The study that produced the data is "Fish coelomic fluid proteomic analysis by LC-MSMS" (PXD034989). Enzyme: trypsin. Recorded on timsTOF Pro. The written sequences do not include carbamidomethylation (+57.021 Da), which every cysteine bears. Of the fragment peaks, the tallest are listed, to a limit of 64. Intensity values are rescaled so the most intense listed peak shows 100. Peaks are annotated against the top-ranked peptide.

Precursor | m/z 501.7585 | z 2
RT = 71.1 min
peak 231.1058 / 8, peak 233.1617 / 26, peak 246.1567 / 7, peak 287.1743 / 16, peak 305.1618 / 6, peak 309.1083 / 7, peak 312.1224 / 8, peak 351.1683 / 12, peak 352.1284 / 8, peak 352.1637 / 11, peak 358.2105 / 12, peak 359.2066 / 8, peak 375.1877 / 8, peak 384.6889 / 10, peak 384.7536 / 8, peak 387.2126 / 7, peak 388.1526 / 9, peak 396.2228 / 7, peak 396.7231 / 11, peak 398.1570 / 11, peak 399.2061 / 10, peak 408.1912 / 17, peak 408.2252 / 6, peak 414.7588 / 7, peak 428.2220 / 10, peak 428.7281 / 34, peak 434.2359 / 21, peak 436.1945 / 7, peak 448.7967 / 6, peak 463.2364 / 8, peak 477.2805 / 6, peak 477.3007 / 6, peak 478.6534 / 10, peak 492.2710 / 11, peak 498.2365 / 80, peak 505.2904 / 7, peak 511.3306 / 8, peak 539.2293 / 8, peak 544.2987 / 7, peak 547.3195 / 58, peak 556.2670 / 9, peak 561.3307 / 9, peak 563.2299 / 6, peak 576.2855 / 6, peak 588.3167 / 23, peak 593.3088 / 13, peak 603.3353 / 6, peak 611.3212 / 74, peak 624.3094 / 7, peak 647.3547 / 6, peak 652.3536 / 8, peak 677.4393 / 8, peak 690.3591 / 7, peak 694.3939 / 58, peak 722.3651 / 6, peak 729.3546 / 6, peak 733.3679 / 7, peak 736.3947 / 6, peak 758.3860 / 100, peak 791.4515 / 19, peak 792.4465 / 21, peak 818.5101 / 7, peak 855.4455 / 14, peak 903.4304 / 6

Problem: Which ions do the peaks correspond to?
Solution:
y3: 351.1683
internal-PFL: 358.2105
y7-CH4SO²⁺: 396.2228
internal-LFM(ox): 408.1912
internal-FLF: 408.2252
y7²⁺: 428.2220
y4-CH4SO: 434.2359
y4: 498.2365
b4: 505.2904
y5-CH4SO: 547.3195
y5: 611.3212
b5: 652.3536
y6-CH4SO: 694.3939
y6: 758.3860
y7: 855.4455

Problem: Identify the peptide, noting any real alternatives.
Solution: FPFLFM(ox)GK
Estimated confidence: near certain
Also possible: nothing close

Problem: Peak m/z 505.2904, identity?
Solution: m/z 505.2904 is b4: the first 4 residues (FPFL), charge 1+.

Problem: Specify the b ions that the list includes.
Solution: b4 and b5.

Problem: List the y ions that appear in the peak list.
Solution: y3, y4, y5, y6 and y7.